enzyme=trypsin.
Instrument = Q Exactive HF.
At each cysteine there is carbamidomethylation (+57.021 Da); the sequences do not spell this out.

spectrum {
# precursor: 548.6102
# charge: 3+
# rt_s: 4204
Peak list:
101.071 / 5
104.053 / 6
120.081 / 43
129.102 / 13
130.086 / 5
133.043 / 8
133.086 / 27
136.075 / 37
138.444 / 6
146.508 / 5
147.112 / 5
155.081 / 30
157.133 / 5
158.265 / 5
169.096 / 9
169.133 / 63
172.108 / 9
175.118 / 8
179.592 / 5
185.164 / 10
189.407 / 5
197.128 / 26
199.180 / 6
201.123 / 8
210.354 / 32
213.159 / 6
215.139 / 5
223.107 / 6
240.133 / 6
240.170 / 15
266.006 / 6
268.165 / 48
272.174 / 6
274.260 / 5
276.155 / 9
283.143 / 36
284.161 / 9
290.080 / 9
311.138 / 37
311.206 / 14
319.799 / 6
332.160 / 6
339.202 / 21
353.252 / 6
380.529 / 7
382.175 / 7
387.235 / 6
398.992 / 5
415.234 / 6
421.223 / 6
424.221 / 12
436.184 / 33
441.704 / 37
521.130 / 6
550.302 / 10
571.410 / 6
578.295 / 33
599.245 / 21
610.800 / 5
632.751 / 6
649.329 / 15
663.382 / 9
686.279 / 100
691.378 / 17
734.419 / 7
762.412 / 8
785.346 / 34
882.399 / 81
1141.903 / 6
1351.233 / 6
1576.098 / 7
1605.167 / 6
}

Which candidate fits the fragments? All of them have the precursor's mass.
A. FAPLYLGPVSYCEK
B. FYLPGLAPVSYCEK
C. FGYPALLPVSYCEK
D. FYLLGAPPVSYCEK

Select B (FYLPGLAPVSYCEK). The b and y ion matches total 9 for A, 14 for B, 10 for C and 12 for D.

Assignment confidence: very strong
Assignments:
  147.11 y1+
  276.16 y2+
  436.18 y3+
  599.25 y4+
  686.28 y5+
  785.35 y6+
  882.40 y7+
  441.70 y7++
  610.80 y11++
  311.14 b2+
  424.22 b3+
  578.30 b5+
  691.38 b6+
  762.41 b7+
  129.10 y1-H2O+
  130.09 y1-NH3+
  283.14 a2+
  550.30 a5+
  663.38 a6+
  734.42 a7+
  155.08 PG internal
  169.10 AP internal
  169.13 PV-CO internal
  197.13 PV internal
  268.17 LPG internal
  284.16 PVS internal
  290.08 CE internal
  339.20 PGLA internal
  120.08 immonium F
  133.04 immonium C(cam)
  136.08 immonium Y